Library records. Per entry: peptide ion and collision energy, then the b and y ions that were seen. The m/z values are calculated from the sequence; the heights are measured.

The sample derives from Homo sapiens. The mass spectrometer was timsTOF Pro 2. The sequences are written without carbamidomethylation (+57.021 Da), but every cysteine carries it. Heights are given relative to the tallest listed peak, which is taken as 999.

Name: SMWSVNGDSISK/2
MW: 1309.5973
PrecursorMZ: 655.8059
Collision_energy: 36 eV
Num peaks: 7
405.159 403 b3
549.288 239 y5
606.309 395 y6
720.352 999 y7
819.421 388 y8
906.453 306 y9
1092.532 328 y10

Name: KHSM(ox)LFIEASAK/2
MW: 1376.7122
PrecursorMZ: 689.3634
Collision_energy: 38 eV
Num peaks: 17
218.150 111 y2
305.182 826 y3
353.193 728 b3
376.219 801 y4
505.262 826 y5
613.313 530 b5
618.346 999 y6
765.414 271 y7
873.465 592 b7
878.498 938 y8
1002.508 579 b8
1025.534 801 y9
1073.545 284 b9
1112.566 913 y10
1160.577 604 b10
1231.614 234 b11
1249.625 506 y11

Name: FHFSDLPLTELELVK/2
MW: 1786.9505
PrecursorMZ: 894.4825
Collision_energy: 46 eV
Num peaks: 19
246.181 359 y2
285.135 311 b2
359.265 431 y3
432.203 778 b3
488.308 66 y4
519.235 263 b4
601.392 425 y5
634.262 502 b5
747.346 999 b6
831.482 473 y7
957.483 305 b8
1041.619 431 y9
1154.703 138 y10
1187.573 359 b10
1269.730 287 y11
1300.657 508 b11
1356.762 185 y12
1429.700 287 b12
1503.830 508 y13

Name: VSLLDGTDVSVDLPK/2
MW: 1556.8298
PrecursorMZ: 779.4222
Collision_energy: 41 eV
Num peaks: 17
244.166 999 y2
300.192 77 b3
413.276 470 b4
528.303 361 b5
585.324 122 b6
658.377 348 y6
686.372 277 b7
757.445 284 y7
801.399 483 b8
872.472 258 y8
900.467 290 b9
973.520 342 y9
1030.542 438 y10
1145.568 677 y11
1201.595 309 b12
1258.652 554 y12
1371.737 187 y13

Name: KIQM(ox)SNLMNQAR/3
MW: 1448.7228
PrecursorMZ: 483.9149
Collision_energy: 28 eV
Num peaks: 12
370.245 397 b3
374.215 260 y3
488.258 303 y4
517.280 132 b4
538.765 645 b9²⁺
604.312 367 b5
619.298 999 y5
718.355 512 b6
732.382 423 y6
831.439 230 b7
846.425 252 y7
962.480 120 b8

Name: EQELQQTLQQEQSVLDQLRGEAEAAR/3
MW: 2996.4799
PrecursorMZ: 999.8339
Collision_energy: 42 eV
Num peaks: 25
387.151 475 b3
430.223 779 y8²⁺
500.235 460 b4
517.273 269 y5
628.294 999 b5
664.849 510 y12²⁺
714.384 609 y13²⁺
756.352 439 b6
757.900 808 y14²⁺
821.929 404 y15²⁺
857.400 163 b7
886.450 468 y16²⁺
950.480 404 y17²⁺
970.484 163 b8
1014.509 468 y18²⁺
1071.051 716 y19²⁺
1098.543 404 b9
1121.575 347 y20²⁺
1176.593 723 b20²⁺
1185.604 468 y21²⁺
1249.633 453 y22²⁺
1306.175 439 y23²⁺
1370.697 347 y24²⁺
1483.702 241 b12
1570.734 383 b13

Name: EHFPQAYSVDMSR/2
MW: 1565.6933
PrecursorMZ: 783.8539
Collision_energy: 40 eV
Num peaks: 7
267.109 801 b2
694.319 839 y6
710.326 579 b6
857.382 999 y7
1056.478 826 y9
1153.531 629 y10
1300.599 123 y11

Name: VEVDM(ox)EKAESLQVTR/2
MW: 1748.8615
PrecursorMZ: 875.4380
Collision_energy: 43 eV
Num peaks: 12
375.235 159 y3
443.214 999 b4
703.410 825 y6
832.452 941 y7
847.387 970 b7
903.489 362 y8
918.424 130 b8
1031.584 898 y9
1047.466 290 b9
1160.627 680 y10
1247.582 130 b11
1307.662 174 y11

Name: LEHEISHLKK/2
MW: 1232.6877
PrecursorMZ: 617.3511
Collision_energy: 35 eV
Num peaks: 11
380.193 682 b3
509.235 398 b4
525.351 422 y4
612.383 999 y5
622.320 357 b5
725.467 203 y6
846.410 406 b7
854.509 861 y7
991.568 650 y8
1087.589 382 b9
1120.611 317 y9